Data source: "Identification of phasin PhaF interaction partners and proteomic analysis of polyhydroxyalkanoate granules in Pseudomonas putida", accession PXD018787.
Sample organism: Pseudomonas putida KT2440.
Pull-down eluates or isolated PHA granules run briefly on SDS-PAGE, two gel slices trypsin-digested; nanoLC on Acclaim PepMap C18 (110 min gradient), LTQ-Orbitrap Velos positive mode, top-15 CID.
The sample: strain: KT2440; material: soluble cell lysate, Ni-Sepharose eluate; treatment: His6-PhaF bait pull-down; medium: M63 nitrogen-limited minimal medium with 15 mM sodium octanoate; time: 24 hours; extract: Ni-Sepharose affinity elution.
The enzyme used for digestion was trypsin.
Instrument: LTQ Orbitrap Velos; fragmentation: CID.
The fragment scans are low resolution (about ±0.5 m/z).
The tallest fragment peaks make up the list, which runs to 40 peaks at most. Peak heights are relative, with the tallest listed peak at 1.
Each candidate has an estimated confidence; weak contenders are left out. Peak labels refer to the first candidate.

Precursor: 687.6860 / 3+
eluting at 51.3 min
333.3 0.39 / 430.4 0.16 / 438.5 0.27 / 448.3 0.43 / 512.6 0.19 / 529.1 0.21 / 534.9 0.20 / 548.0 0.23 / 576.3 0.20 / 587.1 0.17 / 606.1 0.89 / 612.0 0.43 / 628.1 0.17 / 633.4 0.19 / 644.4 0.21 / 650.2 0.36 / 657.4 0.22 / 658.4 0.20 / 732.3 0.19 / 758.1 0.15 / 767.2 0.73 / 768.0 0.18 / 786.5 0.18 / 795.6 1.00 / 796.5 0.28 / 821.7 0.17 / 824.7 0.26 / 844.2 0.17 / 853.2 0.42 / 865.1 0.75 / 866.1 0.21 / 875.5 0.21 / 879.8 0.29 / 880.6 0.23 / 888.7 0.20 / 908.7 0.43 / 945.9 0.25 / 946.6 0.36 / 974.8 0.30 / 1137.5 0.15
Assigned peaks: 333.3 (y3 +GEK), 448.3 (y4 +D), 576.3 (y5 +K), 875.5 (y8 +SLV), 438.5 (y8^2+), 1137.5 (y10 +FD), 767.2 (y14^2+), 824.7 (y15^2+ +D), 888.7 (y16^2+ +Q), 945.9 (y17^2+ +D), 529.1 (b4), 865.1 (b15^2+), 657.4 (y6-H2O), 758.1 (y14-H2O^2+)
Top candidate: [+57.0215]-IDQDGPKLFDSLVKDGEK
P(correct): 40%
Could also be: IDQDGPK[+57.0215]LFDSLVKDGEK (25%); ID[+57.0215]QDGPKLFDSLVKDGEK (5%); anything else (30%)
Positional isomers that this scan does not fully resolve.